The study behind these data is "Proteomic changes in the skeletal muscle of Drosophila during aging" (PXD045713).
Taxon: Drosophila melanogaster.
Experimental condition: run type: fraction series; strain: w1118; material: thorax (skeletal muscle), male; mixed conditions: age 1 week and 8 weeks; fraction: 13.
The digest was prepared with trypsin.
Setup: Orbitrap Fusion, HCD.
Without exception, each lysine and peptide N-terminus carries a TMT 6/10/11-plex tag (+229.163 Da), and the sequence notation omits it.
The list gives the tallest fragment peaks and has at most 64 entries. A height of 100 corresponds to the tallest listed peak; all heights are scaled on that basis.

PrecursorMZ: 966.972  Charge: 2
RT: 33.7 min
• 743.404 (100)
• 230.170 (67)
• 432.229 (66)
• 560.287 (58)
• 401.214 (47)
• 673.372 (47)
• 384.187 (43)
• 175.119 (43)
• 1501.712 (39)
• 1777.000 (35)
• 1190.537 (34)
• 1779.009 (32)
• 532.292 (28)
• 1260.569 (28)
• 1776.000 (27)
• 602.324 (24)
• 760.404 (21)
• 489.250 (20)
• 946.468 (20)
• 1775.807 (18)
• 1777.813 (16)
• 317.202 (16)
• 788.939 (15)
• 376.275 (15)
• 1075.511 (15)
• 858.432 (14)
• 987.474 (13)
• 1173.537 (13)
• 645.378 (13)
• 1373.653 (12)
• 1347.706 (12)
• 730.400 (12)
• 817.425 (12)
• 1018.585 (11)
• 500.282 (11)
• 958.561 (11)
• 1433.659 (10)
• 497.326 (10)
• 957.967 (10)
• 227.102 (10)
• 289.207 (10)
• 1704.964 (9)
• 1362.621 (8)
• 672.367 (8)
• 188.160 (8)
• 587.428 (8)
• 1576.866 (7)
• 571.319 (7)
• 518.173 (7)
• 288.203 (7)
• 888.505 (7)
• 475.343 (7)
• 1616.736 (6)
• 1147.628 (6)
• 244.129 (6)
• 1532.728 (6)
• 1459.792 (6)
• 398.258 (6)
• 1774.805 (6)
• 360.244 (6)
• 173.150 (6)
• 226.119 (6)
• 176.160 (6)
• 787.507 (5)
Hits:
1) SDGAISGEEDATAVPER (almost certain, 99%)
Elemental formula: C76[13C]4H130N21[15N]O33 | Calculated monoisotopic mass: 1931.9275 Da | Intensity explained: 72% | Bonds covered: 15 of 16 | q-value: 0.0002 | Protein: Golgi-specific brefeldin A-resistance guanine nucleotide exchange factor 1 (garz, A1Z8W8) | Protein positions: 1256-1272 | Species: Drosophila melanogaster | Observed mass: 1931.929 Da | Order not shown by the fragments: P15-E16
Fragment ions: 175.12 [y1]; 226.12 [int. ATA-H2O]; 227.10 [int. PE]; 230.17 [intact tag]; 244.13 [int. ATA]; 289.21 [a1]; 317.20 [b1]; 384.19 [y3-NH3]; 401.21 [y3]; 432.23 [b2]; 489.25 [b3]; 500.28 [y4]; 532.29 [a4]; 560.29 [b4]; 571.32 [y5]; 645.38 [a5]; 672.37 [y6]; 673.37 [b5]; 743.40 [y7]; 760.40 [b6]; 817.43 [b7]; 858.43 [y8]; 946.47 [b8]; 957.97 [p-H2O++]; 987.47 [y9]; 1075.51 [b9]; 1173.54 [y11]; 1190.54 [b10]; 1260.57 [y12]; 1362.62 [b12]; 1373.65 [y13]; 1433.66 [b13]; 1501.71 [y15]; 1532.73 [b14]; 1616.74 [y16]